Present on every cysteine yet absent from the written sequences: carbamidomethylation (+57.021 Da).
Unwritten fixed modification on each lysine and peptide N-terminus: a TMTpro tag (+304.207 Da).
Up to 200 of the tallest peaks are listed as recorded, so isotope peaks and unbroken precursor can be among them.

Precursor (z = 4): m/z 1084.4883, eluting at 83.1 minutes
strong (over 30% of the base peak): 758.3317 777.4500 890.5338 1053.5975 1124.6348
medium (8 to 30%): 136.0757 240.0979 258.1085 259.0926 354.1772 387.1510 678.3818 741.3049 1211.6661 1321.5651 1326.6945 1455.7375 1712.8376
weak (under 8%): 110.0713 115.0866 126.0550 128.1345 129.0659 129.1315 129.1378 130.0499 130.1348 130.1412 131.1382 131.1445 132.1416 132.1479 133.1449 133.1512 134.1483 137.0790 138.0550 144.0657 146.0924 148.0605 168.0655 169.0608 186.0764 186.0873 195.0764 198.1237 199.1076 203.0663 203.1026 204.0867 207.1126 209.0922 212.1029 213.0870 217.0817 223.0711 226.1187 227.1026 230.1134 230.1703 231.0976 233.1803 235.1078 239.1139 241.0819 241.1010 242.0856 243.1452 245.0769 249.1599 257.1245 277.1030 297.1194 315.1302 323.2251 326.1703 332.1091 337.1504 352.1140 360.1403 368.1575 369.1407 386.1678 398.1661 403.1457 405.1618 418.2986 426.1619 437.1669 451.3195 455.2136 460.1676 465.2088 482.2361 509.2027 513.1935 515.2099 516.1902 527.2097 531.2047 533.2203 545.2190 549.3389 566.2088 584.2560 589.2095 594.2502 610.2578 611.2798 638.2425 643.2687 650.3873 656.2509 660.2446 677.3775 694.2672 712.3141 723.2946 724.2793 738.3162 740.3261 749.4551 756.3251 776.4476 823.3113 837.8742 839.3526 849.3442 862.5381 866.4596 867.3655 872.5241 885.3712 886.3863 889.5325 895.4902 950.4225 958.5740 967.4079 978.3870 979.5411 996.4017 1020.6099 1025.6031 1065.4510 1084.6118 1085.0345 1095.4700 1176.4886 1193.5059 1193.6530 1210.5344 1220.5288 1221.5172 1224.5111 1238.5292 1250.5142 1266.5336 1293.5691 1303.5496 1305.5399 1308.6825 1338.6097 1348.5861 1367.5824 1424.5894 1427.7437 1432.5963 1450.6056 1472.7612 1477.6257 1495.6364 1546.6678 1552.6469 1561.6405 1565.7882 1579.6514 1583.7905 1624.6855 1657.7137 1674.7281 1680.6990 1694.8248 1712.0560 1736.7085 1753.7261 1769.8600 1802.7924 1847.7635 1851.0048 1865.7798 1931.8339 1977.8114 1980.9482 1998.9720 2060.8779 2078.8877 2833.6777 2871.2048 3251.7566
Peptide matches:
  LMEVLYASDEQEGQTEEPEVEEQTHDQQPQQQEE 99%
Mods: only the fixed ones
Chemical formula: C174[13C]7H277N45[15N]2O74S
Mass error: -0.3 ppm
Neutral mass: 4333.924 Da
Specificity: one end was not made by the enzyme
Residues the ladder does not order: Q14-T15, P18-V20, H25-Q27, P29-Q30
Fragment ions: 890.53 -> b5, 777.45 -> b4, 1053.60 -> b6, 758.33 -> y6, 1124.63 -> b7, 678.38 -> b3, 136.08 -> immonium Y, 1455.74 -> b10, 354.18 -> QQP internal, 1326.69 -> b9, 259.09 -> y2-18, 1712.84 -> b12, 240.10 -> EQ-18 internal, 741.30 -> y6-17, 387.15 -> y3-18, 1211.67 -> b8, 258.11 -> EQ internal, 226.12 -> QP internal, 132.14 -> reporter ion, 482.24 -> QQPQ internal, 131.14 -> reporter ion, 418.30 -> b1, 132.15 -> reporter ion, 128.13 -> reporter ion, 130.13 -> reporter ion, 611.28 -> PQQQE internal, 129.14 -> reporter ion, 130.14 -> reporter ion, 131.14 -> reporter ion, 134.15 -> reporter ion, 148.06 -> y1, 129.13 -> reporter ion, 133.14 -> reporter ion, 549.34 -> b2, 133.15 -> reporter ion, 515.21 -> y4-18, 257.12 -> QQ internal, 227.10 -> EP internal, 405.16 -> y3, 245.08 -> DE internal, 1095.47 -> y18-18^2, 1583.79 -> b11, 2078.89 -> y17, 749.46 -> a4, 533.22 -> y4, 1025.60 -> a6, 332.11 -> SDE internal, 277.10 -> y2, 1303.55 -> y22-17^2, 213.09 -> TE-18 internal, 368.16 -> QQE-18 internal, 315.13 -> QEG internal, 455.21 -> EPEV internal, 516.19 -> y4-17, 1753.73 -> y14, 212.10 -> QT-18 internal, 1477.63 -> y12-18, 186.09 -> GQ internal, 862.54 -> a5, 360.14 -> TEE internal, 326.17 -> PEV internal, 235.11 -> YA internal, 460.17 -> SDEQ internal, 231.10 -> TE internal, 1694.82 -> b12-18, 203.07 -> SD internal, 137.08 -> immonium Y 13C, 130.05 -> y1-18, 239.11 -> TH internal, 386.17 -> QQE internal, 403.15 -> ASDE internal, 740.33 -> y6-18, 230.11 -> QT internal, 886.39 -> y7, 437.17 -> YASD internal, 712.31 -> PEVEEQ internal, 1367.58 -> y11, 1736.71 -> y14-17, 1193.65 -> b8-18, 297.12 -> QEG-18 internal, 584.26 -> PEVEE internal, 1980.95 -> b15-18, 650.39 -> a3, 207.11 -> YA-28 internal, 1308.68 -> b9-18, 199.11 -> EP-28 internal, 1266.53 -> y10, 1998.97 -> b15, 198.12 -> QP-28 internal, 1769.86 -> b13, 872.52 -> b5-18, 2060.88 -> y17-18, 1565.79 -> b11-18, 241.10 -> EQ-18 internal 13C, 1624.69 -> y13, 643.27 -> y5-18, 1495.64 -> y12, 110.07 -> immonium H, 217.08 -> DE-28 internal, 1427.74 -> a10, 209.09 -> EP-18 internal, 203.10 -> TE-28 internal

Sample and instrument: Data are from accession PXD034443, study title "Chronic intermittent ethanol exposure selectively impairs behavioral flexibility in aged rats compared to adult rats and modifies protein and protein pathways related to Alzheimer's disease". Sample source (organism): Rattus norvegicus. Experimental condition: material: hippocampus; time: aged (70 weeks old at start); tmt mix: ethanol gavage and water gavage rats; fraction: 13. Digestion of the proteins employed trypsin. Spectra were acquired on Q Exactive HF.